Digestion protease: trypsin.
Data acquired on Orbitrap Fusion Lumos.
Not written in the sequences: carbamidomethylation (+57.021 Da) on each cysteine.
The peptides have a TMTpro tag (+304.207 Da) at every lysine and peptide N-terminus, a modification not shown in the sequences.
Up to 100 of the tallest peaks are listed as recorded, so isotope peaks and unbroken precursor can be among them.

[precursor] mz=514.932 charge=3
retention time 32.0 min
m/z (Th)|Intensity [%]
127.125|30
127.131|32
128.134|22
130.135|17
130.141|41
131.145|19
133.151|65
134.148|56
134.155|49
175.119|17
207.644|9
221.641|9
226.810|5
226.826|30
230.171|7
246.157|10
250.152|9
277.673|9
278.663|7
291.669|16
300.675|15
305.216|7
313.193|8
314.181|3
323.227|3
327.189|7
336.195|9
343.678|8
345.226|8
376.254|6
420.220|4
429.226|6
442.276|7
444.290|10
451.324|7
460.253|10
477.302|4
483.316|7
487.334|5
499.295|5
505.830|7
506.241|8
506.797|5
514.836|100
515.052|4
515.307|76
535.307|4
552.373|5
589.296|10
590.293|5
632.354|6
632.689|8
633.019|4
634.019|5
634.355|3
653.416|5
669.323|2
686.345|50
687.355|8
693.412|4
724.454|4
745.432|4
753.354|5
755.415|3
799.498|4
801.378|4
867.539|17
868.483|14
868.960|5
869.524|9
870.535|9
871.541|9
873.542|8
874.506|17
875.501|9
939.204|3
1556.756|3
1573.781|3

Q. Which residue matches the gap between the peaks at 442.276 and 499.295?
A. Gap 57.019: glycine (G), residue mass 57.021.

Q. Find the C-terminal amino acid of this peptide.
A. R (arginine).

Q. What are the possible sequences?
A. HGTAADPEDAVR [secure, 99%]

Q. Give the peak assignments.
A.
ion	m/z
y1	175.119
y3	345.226
y4	460.253
y5	589.296
y6	686.345
y6^2	343.678
y7	801.378
b1	442.276
b1^2	221.641
b2	499.295
b2^2	250.152
b3^2	300.675
b4^2	336.195
b6^2	429.226
y6-NH3	669.323
b3-H2O^2	291.669
b4-H2O^2	327.189
b6-H2O^2	420.220
intact tag	305.216
reporter	127.125
reporter	127.131
reporter	128.134
reporter	130.135
reporter	130.141
reporter	131.145
reporter	133.151
reporter	134.148
reporter	134.155
y6 isotope	687.355

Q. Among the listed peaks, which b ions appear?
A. b1, b2, b3, b4 and b6.

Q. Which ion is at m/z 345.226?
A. The peak at m/z 345.226 is y3: the last 3 residues (AVR), charge 1+.

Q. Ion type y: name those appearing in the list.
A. y1, y3, y4, y5, y6 and y7.

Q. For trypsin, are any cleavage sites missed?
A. Count: 0.